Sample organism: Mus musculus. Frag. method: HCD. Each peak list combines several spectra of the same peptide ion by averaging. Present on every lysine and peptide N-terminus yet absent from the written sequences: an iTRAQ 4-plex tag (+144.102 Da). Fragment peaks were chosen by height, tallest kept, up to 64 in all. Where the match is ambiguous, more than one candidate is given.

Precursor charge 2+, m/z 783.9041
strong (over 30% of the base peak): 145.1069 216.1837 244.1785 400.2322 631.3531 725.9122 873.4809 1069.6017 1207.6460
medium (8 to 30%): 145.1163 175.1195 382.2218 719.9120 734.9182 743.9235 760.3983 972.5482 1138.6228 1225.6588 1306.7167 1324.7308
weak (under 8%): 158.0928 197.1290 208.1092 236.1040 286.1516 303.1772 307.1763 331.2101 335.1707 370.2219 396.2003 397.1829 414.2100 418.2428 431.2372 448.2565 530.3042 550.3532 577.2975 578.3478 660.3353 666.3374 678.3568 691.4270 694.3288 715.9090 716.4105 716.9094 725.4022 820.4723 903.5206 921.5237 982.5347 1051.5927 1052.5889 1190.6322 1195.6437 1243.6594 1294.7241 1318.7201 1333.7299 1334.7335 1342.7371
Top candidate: VSS[+79.9663]PVLETVQQR
Estimated probability: 99%
Explained intensity: 59% | Cleavages seen: 11 of 11 | Protein match: Serine/arginine repetitive matrix protein 2 (Srrm2, Q8BTI8) | Residues: 1358-1369 | Residues the ladder does not order: none
Fragment matches: 145.1069 intact tag | 158.0928 y1-NH3 | 175.1195 y1 | 197.1290 internal-PV | 216.1837 a1 | 244.1785 b1 | 286.1516 y2-NH3 | 303.1772 y2 | 331.2101 b2 | 400.2322 b3-H3PO4 | 414.2100 y3-NH3 | 431.2372 y3 | 530.3042 y4 | 631.3531 y5 | 666.3374 a5 | 694.3288 b5 | 734.9182 precursor-H3PO4++ | 760.3983 y6 | 873.4809 y7 | 972.5482 y8 | 1051.5927 y9-H2O | 1052.5889 y9-H2O M+1 | 1069.6017 y9 | 1138.6228 y10-H3PO4 | 1225.6588 y11-H3PO4 | 1294.7241 b11-H3PO4